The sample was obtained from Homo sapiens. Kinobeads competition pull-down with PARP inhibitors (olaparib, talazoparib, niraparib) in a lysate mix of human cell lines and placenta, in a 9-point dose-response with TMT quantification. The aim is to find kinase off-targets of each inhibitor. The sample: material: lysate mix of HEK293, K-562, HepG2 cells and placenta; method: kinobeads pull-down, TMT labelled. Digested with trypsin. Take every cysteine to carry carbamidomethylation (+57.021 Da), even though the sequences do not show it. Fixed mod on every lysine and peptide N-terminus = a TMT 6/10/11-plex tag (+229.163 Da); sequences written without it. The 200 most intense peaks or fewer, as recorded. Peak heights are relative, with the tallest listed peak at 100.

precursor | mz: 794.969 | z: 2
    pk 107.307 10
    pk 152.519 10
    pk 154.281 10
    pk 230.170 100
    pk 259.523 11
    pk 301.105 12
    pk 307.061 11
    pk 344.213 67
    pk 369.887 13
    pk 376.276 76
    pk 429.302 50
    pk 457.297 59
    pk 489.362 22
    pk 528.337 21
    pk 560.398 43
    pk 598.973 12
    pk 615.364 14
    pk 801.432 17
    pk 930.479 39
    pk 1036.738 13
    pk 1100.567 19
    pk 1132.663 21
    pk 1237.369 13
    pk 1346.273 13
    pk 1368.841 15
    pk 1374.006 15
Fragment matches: 230.170 tag ion, 344.213 b1, 376.276 y1, 429.302 a2, 457.297 b2, 489.362 y2, 528.337 b3, 560.398 y3, 615.364 b4, 801.432 b6, 930.479 b7
Candidate peptides:
#1 NIASGEEVAIK (confident)
Formula: C64[13C]8H123N15[15N]2O22 | Calculated mass: 1587.9238 Da | Intensity explained: 72% | Bonds covered: 9 of 10 | Measured neutral mass: 1587.923 Da | Order not fixed by the main ion series: G5-E6